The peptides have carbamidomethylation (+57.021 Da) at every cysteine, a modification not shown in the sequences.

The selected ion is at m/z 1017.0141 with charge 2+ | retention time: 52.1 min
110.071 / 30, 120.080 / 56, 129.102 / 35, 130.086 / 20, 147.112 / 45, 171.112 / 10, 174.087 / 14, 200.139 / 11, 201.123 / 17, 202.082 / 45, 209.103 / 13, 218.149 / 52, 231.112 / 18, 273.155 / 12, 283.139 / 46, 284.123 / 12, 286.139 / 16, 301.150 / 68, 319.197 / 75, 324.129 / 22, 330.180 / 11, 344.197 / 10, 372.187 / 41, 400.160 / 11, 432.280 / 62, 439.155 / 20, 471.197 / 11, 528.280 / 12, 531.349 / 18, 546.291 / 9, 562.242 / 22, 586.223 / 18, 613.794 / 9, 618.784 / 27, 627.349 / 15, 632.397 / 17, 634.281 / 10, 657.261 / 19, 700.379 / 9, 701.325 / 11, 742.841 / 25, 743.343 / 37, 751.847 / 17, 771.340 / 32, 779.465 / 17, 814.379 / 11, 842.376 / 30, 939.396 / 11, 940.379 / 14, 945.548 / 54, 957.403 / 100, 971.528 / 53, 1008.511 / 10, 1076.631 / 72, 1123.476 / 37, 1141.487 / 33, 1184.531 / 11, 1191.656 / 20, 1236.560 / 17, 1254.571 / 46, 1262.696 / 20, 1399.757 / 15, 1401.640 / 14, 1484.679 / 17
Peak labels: [(147.11, "y1"), (218.15, "y2"), (319.20, "y3"), (432.28, "y4"), (531.35, "y5"), (632.40, "y6"), (779.47, "y7"), (1076.63, "y10"), (1191.66, "y11"), (1262.70, "y12"), (1399.76, "y13"), (700.38, "y13^2+"), (202.08, "b2"), (301.15, "b3"), (372.19, "b4"), (634.28, "b6"), (771.34, "b7"), (842.38, "b8"), (957.40, "b9"), (1141.49, "b11"), (1254.57, "b12"), (1401.64, "b13"), (701.33, "b13^2+"), (751.85, "b14^2+"), (129.10, "y1-18"), (130.09, "y1-17"), (200.14, "y2-18"), (201.12, "y2-17"), (283.14, "b3-18"), (284.12, "b3-17"), (939.40, "b9-18"), (940.38, "b9-17"), (1123.48, "b11-18"), (562.24, "b11-18^2+"), (1236.56, "b12-18"), (618.78, "b12-18^2+"), (1484.68, "b14-18"), (742.84, "b14-18^2+"), (174.09, "a2"), (273.16, "a3"), (743.34, "a7"), (814.38, "a8"), (1008.51, "prec-17^2+"), (171.11, "VA internal"), (209.10, "HA internal"), (324.13, "DHA internal"), (400.16, "FDH internal"), (439.16, "DHAD internal"), (471.20, "AFDH internal"), (546.29, "PSIFT internal"), (110.07, "immonium H"), (120.08, "immonium F")]
Rank 1: NSVAFDHADPSIFTVLTAK
Probability: 0.99
Mods: none | Elemental formula: C92H141N23O29 | Theoretical neutral mass: 2032.0266 Da | Share of listed intensity explained: 85% | Backbone bonds with an ion: 15 of 18 | Protein's organism: Homo sapiens | Precursor neutral mass: 2032.014 Da | Order taken from the database: N1-S2, F5-D6, P10-S11

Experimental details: Species: Homo sapiens. Experimental condition: clinical group: histologically normal; time: adult; material: liver; extract: basic reversed-phase peptide fractionation; method: basic reversed-phase fractionation, LTQ Orbitrap Velos; fraction: 16. Peptides were fragmented with HCD.